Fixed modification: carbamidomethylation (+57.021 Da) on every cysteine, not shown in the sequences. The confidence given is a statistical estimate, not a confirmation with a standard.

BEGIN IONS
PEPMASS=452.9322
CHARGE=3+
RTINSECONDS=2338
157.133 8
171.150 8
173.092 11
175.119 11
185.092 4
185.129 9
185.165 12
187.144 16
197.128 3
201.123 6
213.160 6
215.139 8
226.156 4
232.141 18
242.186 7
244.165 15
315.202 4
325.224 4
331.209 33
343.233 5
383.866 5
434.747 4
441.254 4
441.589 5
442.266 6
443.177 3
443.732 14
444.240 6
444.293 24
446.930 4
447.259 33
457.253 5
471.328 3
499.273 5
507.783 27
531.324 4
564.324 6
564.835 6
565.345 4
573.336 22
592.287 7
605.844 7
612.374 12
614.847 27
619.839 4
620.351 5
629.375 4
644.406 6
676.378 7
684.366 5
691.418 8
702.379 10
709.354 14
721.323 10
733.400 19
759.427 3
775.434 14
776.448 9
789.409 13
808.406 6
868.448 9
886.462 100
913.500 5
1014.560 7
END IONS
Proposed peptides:
1. KTLKPSEELVGR: 99%
Mods: none; Chemical formula: C59H105N17O19; Calculated monoisotopic mass: 1355.7773 Da; Precursor error: -1.8 ppm; Backbone bonds with an ion: 11 of 11; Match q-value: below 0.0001; Organism: Aquifex aeolicus; Measured neutral mass: 1355.775 Da
Ions assigned: 175.119 y1, 185.092 internal PS, 185.165 internal LV-CO, 187.144 internal TL-CO, 197.128 internal TL-H2O, 213.160 internal LV, 215.139 internal TL, 226.156 internal KP, 232.141 y2, 242.186 internal LK, 325.224 b3-H2O, 331.209 y3, 343.233 b3, 443.177 internal PSEE, 443.732 y8^2, 444.293 y4, 446.930 p-H2O^3, 447.259 p-NH3^3, 457.253 b8^2, 471.328 b4, 499.273 y9-NH3^2, 507.783 y9^2, 564.324 y10^2, 573.336 y5, 605.844 y11-H2O^2, 614.847 y11^2, 684.366 y6-H2O, 702.379 y6, 789.409 y7, 868.448 y8-H2O, 886.462 y8, 913.500 b8, 1014.560 y9

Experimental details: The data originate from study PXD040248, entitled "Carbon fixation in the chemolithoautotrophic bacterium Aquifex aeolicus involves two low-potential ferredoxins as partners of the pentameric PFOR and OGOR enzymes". Material from Aquifex aeolicus was analysed. Proteins were cut into peptides with trypsin. The peptide ions were fragmented by HCD; the mass spectrometer was Q Exactive.